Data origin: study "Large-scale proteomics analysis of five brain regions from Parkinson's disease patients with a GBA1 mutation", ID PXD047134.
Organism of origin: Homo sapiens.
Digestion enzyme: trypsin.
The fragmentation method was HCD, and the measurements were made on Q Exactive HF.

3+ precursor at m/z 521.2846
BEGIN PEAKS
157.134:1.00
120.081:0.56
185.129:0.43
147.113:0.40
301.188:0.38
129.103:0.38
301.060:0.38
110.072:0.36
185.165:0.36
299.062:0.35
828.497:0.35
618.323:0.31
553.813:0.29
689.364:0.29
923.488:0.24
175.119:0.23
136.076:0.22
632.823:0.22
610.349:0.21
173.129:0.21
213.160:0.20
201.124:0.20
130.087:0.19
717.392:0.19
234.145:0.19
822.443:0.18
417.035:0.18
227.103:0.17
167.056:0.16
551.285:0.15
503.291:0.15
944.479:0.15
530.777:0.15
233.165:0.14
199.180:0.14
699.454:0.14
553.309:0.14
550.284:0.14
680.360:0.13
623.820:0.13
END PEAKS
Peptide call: ALLFGHTASITCLSK
Estimated confidence: 99%
Mods: none | Chemical formula: C70H116N18O20S | Precursor mass error: -0.9 ppm | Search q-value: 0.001 | Source protein: WD repeat-containing protein 7 (WDR7, Q9Y4E6) | Position in protein: 58-72 | Observed mass: 1560.832 Da | Order not fixed by the main ion series: A1-L2, F4-G5, A8-I10, T11-L13
Peak assignments: y1 147.113 | y2 234.145 | y5 551.285 | y8 822.443 | y9 923.488 | y10 2+ 530.777 | y12 2+ 632.823 | y13 2+ 689.364 | b2 185.129 | y1-H2O 129.103 | y1-NH3 130.087 | y11-H2O 2+ 550.284 | y12-H2O 2+ 623.820 | y13-H2O 2+ 680.360 | a2 157.134 | internal-SI-CO 173.129 | internal-SI 201.124 | Imm-H 110.072 | Imm-F 120.081